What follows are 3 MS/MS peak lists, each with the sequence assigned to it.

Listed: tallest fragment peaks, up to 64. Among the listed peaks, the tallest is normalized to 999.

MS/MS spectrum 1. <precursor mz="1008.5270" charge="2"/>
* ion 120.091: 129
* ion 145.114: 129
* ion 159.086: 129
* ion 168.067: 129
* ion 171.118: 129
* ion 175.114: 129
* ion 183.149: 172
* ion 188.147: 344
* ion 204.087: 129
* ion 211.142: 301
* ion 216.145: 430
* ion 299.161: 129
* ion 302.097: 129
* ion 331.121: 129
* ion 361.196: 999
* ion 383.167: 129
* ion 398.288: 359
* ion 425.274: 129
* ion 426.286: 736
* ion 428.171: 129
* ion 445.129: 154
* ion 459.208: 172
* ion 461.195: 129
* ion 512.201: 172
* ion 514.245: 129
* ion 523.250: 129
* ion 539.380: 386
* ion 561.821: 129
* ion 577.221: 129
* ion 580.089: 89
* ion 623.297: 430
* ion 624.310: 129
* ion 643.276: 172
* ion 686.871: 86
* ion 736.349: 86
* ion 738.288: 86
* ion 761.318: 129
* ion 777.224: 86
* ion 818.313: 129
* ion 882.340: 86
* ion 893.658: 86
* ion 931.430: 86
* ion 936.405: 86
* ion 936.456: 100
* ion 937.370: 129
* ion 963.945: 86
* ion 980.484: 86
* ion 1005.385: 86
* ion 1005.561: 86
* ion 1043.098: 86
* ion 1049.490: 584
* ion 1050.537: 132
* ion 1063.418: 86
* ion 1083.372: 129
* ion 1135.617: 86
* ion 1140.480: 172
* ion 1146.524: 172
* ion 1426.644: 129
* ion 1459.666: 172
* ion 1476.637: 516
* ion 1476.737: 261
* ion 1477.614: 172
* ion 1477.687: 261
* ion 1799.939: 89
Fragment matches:
175.11: y1
183.15: int(PI-CO)
188.15: a1
211.14: int(PI)
216.15: b1
331.12: int(TND)
361.20: y2
398.29: a3
425.27: int(ILPT)
426.29: b3
428.17: int(PTND)
459.21: y3-NH3
461.20: int(PTDF)
539.38: b4
623.30: y4
624.31: y4 13C
738.29: y5
936.41: y7
1049.49: y8
1146.52: y9-H2O
1459.67: y12-NH3
1476.64: y12
1799.94: y15
Assignment: [iTRAQ4plex]-APILPTNDLPTDFDWR as its M+1 isotope
Certainty: very high
Also possible: none close
Calculated mass: 2014.0282 Da
Bonds covered: 9 of 15
Order not fixed by the main ion series: P2-I3, P5-D8, P10-T11, F13-D14

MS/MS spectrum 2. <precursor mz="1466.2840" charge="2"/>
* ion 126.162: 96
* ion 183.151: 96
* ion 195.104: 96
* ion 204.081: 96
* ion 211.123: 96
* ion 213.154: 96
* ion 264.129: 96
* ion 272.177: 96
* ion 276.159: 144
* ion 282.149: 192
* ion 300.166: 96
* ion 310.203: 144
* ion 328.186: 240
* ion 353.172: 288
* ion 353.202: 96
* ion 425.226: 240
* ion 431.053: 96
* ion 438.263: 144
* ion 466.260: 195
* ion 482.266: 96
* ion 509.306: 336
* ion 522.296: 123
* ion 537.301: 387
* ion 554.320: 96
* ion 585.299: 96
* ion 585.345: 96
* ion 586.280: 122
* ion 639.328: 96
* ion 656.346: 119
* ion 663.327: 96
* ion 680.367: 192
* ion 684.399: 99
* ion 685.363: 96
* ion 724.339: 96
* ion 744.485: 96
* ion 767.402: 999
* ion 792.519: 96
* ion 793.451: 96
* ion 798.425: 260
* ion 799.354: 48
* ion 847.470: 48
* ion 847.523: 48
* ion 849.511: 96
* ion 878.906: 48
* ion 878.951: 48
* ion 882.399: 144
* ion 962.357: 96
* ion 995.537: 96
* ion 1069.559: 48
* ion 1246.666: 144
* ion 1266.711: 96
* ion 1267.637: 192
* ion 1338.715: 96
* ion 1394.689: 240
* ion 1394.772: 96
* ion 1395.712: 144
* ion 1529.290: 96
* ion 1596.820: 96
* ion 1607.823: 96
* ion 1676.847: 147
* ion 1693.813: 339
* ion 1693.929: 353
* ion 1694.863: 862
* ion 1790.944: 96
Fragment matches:
213.15: b2
264.13: int(PPS-H2O)
276.16: y2
282.15: int(PPS)
328.19: b3
466.26: int(PPSAL)
522.30: y4
537.30: int(PPSALA)
663.33: y6-NH3
680.37: y6
767.40: y7
793.45: b8
847.47: y17(2+)
882.40: y8
995.54: y9
1266.71: y12
1394.69: y14
1395.71: y14 13C
1596.82: y16
1676.85: y17-NH3
1693.93: y17
1790.94: y18-NH3
Assignment: IVDIPPSALAFNPTTGAGTIIDSGTVFTR
Certainty: high
Also possible: none close
Calculated mass: 2930.5389 Da
Precursor mass error: +4.9 ppm
Bonds covered: 13 of 28
Order not fixed by the main ion series: I1-V2, I4-A8, L9-N12, G16-A17, G18-I20, G24-T25, V26-F27, T28-R29

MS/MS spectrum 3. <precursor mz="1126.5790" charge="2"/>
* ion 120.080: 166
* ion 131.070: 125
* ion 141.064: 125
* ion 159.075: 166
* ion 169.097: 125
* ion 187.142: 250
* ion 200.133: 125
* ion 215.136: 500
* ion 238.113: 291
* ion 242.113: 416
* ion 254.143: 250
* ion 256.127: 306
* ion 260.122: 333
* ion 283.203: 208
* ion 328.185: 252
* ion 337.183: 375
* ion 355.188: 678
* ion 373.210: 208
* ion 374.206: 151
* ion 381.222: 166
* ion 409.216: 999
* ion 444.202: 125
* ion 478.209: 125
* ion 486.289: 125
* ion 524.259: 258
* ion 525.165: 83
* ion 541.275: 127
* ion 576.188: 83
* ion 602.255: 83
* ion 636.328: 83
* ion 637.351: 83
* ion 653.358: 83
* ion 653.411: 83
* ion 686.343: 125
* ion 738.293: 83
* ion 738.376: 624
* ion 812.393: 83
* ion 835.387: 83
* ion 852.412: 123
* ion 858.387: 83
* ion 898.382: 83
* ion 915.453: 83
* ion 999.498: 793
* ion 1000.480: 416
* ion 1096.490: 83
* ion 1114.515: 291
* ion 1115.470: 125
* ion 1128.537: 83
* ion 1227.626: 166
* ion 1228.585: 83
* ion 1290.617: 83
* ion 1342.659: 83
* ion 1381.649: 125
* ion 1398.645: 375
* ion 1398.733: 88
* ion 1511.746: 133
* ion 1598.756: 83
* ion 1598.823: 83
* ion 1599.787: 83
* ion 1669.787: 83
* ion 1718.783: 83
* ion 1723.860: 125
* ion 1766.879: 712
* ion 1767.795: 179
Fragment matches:
120.08: imm. F
141.06: int(TG-H2O)
159.08: int(TG)
169.10: int(PA)
187.14: a2
215.14: b2
238.11: int(PAS-H2O)
242.11: int(TGT-H2O)
254.14: b3-H2O
256.13: int(PAS)
260.12: int(TGT)
355.19: b4-H2O
373.21: b4
409.22: y3
444.20: int(NTID)
486.29: b5
524.26: y4
637.35: y5
738.38: y6
835.39: y15(2+)
852.41: y7
999.50: y8
1096.49: y9-H2O
1114.52: y9
1227.63: y10
1381.65: y12-NH3
1398.65: y12
1511.75: y13
1598.76: y14
1598.82: b16-NH3
1669.79: y15
1766.88: y16
Assignment: LTGTIPASLGNLDFNTIDFSR
Certainty: very high
Also possible: none close
Calculated mass: 2251.1485 Da
Precursor mass error: -2.2 ppm
Bonds covered: 15 of 20
Order not fixed by the main ion series: L1-T2, G3-T4, G10-N11, F19-R21

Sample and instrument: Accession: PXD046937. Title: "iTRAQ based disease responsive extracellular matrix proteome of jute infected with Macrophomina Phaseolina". Organism(s): Corchorus olitorius. The study asks how the extracellular matrix (cell wall) proteome of jute seedlings changes over time after infection with the stem rot fungus Macrophomina phaseolina. An uninfected control and samples taken at 24, 48 and 96 hours post infection were labelled with iTRAQ 4-plex, pooled, split by SCX into eight fractions and analysed by LC-MS/MS, with four biological replicates described. For digestion, trypsin was used. Measured on TripleTOF 6600.